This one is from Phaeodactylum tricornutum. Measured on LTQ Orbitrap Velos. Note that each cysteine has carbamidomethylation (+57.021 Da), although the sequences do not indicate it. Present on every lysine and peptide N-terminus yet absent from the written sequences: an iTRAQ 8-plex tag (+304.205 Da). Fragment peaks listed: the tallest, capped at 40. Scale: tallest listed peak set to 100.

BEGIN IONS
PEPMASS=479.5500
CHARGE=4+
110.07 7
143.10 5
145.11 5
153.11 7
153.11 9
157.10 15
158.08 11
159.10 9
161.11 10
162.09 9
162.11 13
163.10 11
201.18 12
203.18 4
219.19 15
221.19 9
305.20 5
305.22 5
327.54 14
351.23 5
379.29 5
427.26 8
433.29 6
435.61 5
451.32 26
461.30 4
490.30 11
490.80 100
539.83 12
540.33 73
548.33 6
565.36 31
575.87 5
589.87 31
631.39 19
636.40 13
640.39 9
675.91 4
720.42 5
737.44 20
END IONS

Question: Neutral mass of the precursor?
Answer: Using (m/z − 1.00728) × 4, the mass is 1914.171 Da.

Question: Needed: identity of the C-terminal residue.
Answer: It is lysine (K).

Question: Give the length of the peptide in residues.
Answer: Residues: 10.

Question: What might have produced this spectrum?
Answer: AGKDVVTANK
Match probability: 99%
Other contenders: n/a

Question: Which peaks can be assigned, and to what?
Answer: y(1) 451.32; y(2) 565.36; y(3) 636.40; y(4) 737.44; b(3)^2 433.29; b(4)^2 490.80; b(5)^2 540.33; b(6)^2 589.87; b(7)^2 640.39; b(8)^2 675.91; y(2)-NH3 548.33; y(4)-NH3 720.42; b(7)-H2O^2 631.39; tag ion 305.22